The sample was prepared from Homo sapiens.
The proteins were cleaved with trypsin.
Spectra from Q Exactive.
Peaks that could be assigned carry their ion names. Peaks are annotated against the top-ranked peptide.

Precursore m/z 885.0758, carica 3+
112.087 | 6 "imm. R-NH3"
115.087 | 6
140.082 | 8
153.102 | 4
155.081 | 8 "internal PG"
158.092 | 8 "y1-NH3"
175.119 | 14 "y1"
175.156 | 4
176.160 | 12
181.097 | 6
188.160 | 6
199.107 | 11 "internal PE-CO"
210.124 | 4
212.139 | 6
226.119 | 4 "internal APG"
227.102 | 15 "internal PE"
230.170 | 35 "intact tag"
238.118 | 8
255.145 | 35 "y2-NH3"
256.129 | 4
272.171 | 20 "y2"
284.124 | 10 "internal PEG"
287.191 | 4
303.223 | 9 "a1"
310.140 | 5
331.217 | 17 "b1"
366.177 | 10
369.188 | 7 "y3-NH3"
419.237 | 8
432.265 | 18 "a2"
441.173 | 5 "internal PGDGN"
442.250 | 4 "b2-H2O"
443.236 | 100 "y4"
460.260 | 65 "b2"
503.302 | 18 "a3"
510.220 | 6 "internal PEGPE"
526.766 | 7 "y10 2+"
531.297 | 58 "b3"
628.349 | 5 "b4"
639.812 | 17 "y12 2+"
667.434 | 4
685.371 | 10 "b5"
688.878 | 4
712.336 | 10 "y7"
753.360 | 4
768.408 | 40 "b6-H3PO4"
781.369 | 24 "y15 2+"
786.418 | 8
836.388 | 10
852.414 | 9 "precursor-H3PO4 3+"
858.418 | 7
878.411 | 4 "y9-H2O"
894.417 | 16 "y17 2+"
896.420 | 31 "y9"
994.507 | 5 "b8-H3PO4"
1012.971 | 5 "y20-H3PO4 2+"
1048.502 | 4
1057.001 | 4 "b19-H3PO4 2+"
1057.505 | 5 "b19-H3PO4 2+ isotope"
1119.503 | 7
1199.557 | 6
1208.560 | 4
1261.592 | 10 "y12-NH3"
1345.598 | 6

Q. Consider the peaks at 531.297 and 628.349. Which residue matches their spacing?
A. Measured gap 97.052 versus residue mass 97.053: a match to proline (P).

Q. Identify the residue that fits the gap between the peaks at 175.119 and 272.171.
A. The gap is 97.052, which matches proline (P), residue mass 97.053.

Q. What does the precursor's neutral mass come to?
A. Result 2652.206 Da; calc: (m/z − 1.00728) × 3.

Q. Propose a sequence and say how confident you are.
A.
#1 [+229.1629]-TEAPGT[+79.9663]PEGPEPERPSPGDGNPR | 0.99

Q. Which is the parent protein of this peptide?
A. Solute carrier family 12 member 7 (SLC12A7, Q9Y666), residues 25 to 47.

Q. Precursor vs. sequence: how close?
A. We calculate m/z 885.0746, so the error is +1.3 ppm.

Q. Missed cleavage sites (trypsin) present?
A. The peptide contains none.